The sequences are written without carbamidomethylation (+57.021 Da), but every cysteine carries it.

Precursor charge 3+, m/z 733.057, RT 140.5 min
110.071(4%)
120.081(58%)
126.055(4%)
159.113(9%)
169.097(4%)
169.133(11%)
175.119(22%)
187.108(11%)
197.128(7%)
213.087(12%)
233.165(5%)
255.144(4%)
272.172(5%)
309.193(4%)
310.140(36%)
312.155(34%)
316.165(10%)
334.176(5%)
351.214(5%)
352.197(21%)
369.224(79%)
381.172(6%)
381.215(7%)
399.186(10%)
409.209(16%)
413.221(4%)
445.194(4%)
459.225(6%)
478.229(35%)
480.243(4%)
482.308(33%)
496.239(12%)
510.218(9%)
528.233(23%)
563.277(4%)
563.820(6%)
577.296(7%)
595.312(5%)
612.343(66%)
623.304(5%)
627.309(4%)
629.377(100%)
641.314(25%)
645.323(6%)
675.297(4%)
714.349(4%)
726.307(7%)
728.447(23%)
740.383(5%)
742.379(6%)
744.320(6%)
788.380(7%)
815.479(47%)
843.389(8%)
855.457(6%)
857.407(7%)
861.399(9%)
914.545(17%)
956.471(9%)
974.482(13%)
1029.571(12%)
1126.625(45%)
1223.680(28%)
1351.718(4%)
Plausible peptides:
1. VSFPVDSELPPN[Deamidated]VSVFIPPR	99%
Mods: deamidation on N12 | Elemental formula: C103H157N23O30 | Backbone bonds with an ion: 15 of 19 | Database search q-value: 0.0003 | Precursor neutral mass: 2196.149 Da
Ions assigned: 629.377 [y5]; 369.224 [y3]; 612.343 [y11++]; 120.081 [Imm-F]; 815.479 [y7]; 1126.625 [y10]; 310.140 [internal-PPN[Deamidated]]; 312.155 [internal-PVD]; 482.308 [y4]; 1223.680 [y11]; 641.314 [internal-PVDSEL]; 728.447 [y6]; 528.233 [internal-PVDSE]; 175.119 [y1]; 352.197 [y3-NH3]; 914.545 [y8]; 409.209 [internal-PPN[Deamidated]V]; 974.482 [b9]; 496.239 [internal-PPN[Deamidated]VS]; 213.087 [internal-PN[Deamidated]]; 1029.571 [y9]; 169.133 [internal-PV-CO]; 187.108 [b2]; 399.186 [internal-PVDS]; 316.165 [b3-H2O]; 956.471 [b9-H2O]; 159.113 [a2]; 861.399 [b8]; 843.389 [b8-H2O]; 197.128 [internal-PV]; 563.820 [y10++]; 645.323 [b6]; 459.225 [internal-FPVD]; 334.176 [b3]; 595.312 [internal-PPN[Deamidated]VSV]; 272.172 [y2]; 351.214 [y3-H2O]; 714.349 [b7-H2O]; 627.309 [b6-H2O]; 413.221 [b4-H2O]; 255.144 [y2-NH3]; 445.194 [internal-DSEL]; 169.097 [b2-H2O]

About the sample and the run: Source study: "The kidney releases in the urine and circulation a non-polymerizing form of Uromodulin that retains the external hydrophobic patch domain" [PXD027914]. The specimen is from Homo sapiens. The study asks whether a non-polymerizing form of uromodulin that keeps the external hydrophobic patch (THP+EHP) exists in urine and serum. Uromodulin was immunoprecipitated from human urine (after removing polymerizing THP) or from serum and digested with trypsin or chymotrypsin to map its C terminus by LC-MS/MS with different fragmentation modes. The sample: material: urine; method: Orbitrap Exploris 480, FAIMS 3 compensation voltages, 180 min gradient. Peptides were produced with trypsin as the protease. Fragmentation method: HCD.